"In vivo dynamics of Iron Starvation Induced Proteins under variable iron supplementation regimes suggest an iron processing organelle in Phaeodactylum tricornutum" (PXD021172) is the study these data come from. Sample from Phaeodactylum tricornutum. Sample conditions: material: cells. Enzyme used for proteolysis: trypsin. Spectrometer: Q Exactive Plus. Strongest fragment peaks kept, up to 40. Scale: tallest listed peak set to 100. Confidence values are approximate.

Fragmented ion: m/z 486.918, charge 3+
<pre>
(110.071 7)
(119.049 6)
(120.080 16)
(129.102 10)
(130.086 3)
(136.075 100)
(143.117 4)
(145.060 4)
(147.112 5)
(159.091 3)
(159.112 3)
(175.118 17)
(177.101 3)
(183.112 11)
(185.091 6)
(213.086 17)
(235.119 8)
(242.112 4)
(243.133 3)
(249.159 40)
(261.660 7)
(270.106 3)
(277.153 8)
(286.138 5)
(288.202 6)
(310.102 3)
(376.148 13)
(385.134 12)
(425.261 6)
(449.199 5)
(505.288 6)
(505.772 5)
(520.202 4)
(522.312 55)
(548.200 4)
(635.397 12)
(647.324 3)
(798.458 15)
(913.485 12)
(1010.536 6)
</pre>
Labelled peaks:
* 175.118 = y1
* 288.202 = y2
* 425.261 = y3
* 522.312 = y4
* 261.660 = y4++
* 635.397 = y5
* 798.458 = y6
* 913.485 = y7
* 1010.536 = y8
* 505.772 = y8++
* 277.153 = b2
* 449.199 = b3
* 505.288 = y4-NH3
* 249.159 = a2
* 185.091 = internal-PD-CO
* 213.086 = internal-PD
* 235.119 = internal-PH
* 242.112 = internal-D[Carbamidomethyl]P-CO
* 270.106 = internal-D[Carbamidomethyl]P
* 286.138 = internal-LD[Carbamidomethyl]
* 376.148 = internal-PDY
* 385.134 = internal-D[Carbamidomethyl]PD
* 548.200 = internal-D[Carbamidomethyl]PDY
* 110.071 = imm H
* 136.075 = imm Y
Ranked matches: {"YLD[Carbamidomethyl]PDYLPHLR": "65%", "[Carbamidomethyl]-YLDPDYLPHLR": "25%"}
The doubt is over which residue is modified.